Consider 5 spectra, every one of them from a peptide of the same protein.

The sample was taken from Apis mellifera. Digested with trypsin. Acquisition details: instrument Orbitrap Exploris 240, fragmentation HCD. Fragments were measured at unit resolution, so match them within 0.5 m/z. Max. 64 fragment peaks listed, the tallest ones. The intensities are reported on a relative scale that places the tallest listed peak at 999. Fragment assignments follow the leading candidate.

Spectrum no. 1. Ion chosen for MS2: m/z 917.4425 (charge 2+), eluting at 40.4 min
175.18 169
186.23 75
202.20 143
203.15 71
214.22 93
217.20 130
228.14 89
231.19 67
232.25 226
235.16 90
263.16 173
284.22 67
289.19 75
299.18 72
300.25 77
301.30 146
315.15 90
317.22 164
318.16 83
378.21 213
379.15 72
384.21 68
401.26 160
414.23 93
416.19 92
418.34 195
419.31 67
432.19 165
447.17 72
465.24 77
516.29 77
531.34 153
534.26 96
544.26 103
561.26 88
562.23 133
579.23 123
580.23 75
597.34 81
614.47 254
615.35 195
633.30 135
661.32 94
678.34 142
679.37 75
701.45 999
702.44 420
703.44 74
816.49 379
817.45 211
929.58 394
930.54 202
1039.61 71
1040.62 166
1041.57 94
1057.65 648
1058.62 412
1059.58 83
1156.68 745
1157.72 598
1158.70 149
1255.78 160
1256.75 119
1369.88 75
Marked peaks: 175.18 [y1], 232.25 [y2], 418.34 [y3], 614.47 [y5], 701.45 [y6], 816.49 [y7], 929.58 [y8], 1057.65 [y9], 1156.68 [y10], 1255.78 [y11], 1369.88 [y12], 263.16 [b2], 378.21 [b3], 465.24 [b4], 579.23 [b5], 678.34 [b6], 214.22 [y2-H2O], 401.26 [y3-NH3], 597.34 [y5-NH3], 1039.61 [y9-H2O], 1040.62 [y9-NH3], 447.17 [b4-H2O], 561.26 [b5-H2O], 562.23 [b5-NH3], 661.32 [b6-NH3], 235.16 [a2], 379.15 [b3 iso1], 419.31 [y3 iso1], 679.37 [b6 iso1], 702.44 [y6 iso1], 817.45 [y7 iso1], 930.54 [y8 iso1], 1041.57 [y9-NH3 iso1], 1058.62 [y9 iso1], 1157.72 [y10 iso1], 1256.75 [y11 iso1]
Proposed peptides:
1) FDDSNVVQIDSPVWGR (0.99)

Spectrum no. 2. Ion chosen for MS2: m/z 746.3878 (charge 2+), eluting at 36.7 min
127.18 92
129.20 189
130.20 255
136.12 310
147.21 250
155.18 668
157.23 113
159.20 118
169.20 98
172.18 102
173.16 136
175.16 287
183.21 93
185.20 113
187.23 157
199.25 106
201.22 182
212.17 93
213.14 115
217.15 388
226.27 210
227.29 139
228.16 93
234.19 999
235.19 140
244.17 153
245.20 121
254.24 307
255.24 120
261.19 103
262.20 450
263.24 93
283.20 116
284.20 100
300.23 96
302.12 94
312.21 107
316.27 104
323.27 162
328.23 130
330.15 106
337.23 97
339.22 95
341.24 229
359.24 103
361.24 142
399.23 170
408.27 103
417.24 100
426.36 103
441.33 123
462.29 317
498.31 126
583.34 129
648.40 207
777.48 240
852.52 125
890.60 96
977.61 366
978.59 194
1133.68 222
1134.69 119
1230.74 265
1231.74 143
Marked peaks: 147.21 [y1], 361.24 [y3], 462.29 [y4], 648.40 [y6], 777.48 [y7], 890.60 [y8], 977.61 [y9], 1133.68 [y11], 359.24 [b3], 129.20 [y1-H2O], 130.20 [y1-NH3], 341.24 [b3-H2O], 399.23 [b4-NH3], 498.31 [b5-NH3], 234.19 [a2], 244.17 [b2-H2O or y2-H2O], 262.20 [y2 or b2], 1230.74 [y12 or b12], 978.59 [y9 iso1], 1134.69 [y11 iso1]
Proposed peptides:
1) NFPGVSIESVTVDK (0.99)

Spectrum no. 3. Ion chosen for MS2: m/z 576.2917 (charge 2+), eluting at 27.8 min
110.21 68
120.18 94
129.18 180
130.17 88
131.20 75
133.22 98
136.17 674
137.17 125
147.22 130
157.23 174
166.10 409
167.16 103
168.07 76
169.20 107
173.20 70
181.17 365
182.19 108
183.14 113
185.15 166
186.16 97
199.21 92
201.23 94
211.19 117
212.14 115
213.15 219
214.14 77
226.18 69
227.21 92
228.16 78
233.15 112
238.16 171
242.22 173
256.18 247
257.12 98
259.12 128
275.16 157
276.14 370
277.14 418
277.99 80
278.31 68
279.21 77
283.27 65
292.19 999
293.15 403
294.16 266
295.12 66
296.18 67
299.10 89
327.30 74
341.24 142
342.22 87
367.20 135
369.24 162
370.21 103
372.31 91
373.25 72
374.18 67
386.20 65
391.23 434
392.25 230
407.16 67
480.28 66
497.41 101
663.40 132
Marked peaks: 166.10 [y1], 407.16 [y3], 292.19 [b2], 391.23 [b3], 276.14 [y2-H2O], 275.16 [b2-NH3]
Proposed peptides:
1) YQVVPSALQM(ox) (0.99)

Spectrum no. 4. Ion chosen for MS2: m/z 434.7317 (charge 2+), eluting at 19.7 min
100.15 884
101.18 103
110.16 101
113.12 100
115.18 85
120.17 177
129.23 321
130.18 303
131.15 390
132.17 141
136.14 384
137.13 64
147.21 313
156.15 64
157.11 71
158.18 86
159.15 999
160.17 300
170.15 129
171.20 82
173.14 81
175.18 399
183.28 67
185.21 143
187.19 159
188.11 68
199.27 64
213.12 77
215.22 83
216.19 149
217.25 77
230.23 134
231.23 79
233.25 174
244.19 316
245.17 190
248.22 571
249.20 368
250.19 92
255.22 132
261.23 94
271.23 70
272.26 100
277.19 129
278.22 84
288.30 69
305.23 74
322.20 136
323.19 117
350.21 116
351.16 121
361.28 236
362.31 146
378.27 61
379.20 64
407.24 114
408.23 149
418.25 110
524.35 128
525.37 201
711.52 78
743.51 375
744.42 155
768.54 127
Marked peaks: 147.21 [y1], 248.22 [y2], 361.28 [y3], 524.35 [y4], 129.23 [y1-H2O], 230.23 [y2-H2O], 131.15 [a2], 136.14 [immonium Y]
Proposed peptides:
1) TGWYLTK (0.98)

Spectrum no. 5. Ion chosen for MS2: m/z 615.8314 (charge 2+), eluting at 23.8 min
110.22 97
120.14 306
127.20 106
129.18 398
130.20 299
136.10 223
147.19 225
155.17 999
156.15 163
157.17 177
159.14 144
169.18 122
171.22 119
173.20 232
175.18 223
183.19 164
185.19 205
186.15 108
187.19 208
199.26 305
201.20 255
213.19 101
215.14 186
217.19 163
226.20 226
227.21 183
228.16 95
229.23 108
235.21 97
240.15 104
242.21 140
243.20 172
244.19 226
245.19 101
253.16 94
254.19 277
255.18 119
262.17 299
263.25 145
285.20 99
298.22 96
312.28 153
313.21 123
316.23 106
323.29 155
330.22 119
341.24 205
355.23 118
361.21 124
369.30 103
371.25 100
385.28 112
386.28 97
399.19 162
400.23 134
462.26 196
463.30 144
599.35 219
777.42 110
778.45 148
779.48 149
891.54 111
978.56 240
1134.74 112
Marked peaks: 147.19 [y1], 262.17 [y2], 361.21 [y3], 462.26 [y4], 777.42 [y7], 155.17 [b2], 254.19 [b3], 341.24 [b4], 129.18 [y1-H2O], 244.19 [y2-H2O], 323.29 [b4-H2O], 127.20 [a2], 226.20 [a3]
Proposed peptides:
1) PGVSIESVTVDK (0.99)

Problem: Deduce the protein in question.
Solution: Hexamerin 70b (Hex70b, Q6J4Q1).

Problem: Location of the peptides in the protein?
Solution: TGWYLTK (205-211), YQVVPSALQM (398-407), NFPGVSIESVTVDK (444-457), PGVSIESVTVDK (446-457), FDDSNVVQIDSPVWGR (623-638).

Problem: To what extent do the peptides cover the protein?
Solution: Coverage 7% (47/683 residues).